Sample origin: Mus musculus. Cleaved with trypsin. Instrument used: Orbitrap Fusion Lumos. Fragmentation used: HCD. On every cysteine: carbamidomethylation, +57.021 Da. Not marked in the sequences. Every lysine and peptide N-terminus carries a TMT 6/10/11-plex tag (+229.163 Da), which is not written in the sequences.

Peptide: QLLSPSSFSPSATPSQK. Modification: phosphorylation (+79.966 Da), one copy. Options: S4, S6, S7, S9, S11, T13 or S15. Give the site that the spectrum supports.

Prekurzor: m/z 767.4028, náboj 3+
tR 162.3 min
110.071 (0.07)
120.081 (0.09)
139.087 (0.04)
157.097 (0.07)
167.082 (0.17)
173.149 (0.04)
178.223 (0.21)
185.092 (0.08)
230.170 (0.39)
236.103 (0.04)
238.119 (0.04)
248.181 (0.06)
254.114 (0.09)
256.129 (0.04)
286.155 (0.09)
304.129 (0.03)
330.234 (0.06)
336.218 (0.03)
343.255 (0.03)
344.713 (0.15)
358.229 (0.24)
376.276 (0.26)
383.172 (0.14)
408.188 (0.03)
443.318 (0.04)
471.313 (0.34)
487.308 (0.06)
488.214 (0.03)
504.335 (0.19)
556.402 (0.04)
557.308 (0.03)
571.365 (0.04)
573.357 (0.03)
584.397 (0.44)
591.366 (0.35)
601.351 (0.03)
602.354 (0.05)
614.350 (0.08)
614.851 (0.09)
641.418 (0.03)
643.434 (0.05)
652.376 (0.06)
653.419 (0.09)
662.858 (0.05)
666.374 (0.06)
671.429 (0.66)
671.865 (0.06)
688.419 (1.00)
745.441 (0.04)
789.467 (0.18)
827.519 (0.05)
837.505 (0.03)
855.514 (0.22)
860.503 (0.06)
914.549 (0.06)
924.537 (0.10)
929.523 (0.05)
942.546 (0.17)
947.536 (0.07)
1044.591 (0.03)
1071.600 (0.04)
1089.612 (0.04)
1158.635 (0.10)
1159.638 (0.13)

Checked against b7 at 942.546 and b8 at 1089.612: S9 fits, no fit for S7. S9 accounts for y7 at 947.536 and y8 at 1044.591, which S11 cannot do. What is seen for b6 at 855.514, b7 at 942.546 and b8 at 1089.612 fits S9 and does not fit S6. The site is S9: QLLSPSSFS(ph)PSATPSQK.

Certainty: confident
Fragment ions: y4 at 688.419 | b4 at 671.429 | b3 at 584.397 | cleaved tag at 230.170 | y3 at 591.366 | b2 at 471.313 | y1 at 376.276 | b1 at 358.229 | b6 at 855.514 | y2 at 504.335 | y5 at 789.467 | internal SP-18 at 167.082 | b7 at 942.546 | y4(2+) at 344.713 | b9-98 M+1 at 1159.638 | b9-98 at 1158.635 | b7-18 at 924.537 | imm. F at 120.081 | b4-18 at 653.419 | internal SP at 185.092 | internal SP-28 at 157.097 | y7 at 947.536 | y6 at 860.503 | a1 at 330.234 | y2-17 at 487.308 | a7 at 914.549 | y7-18 at 929.523 | a6 at 827.519 | a4 at 643.434 | internal PSA at 256.129 | a3 at 556.402 | b8 at 1089.612 | a2 at 443.318 | b8-18 at 1071.600 | internal PSA-18 at 238.119 | y9-98(2+) at 557.308 | y8 at 1044.591 | b6-18 at 837.505 | y3-18 at 573.357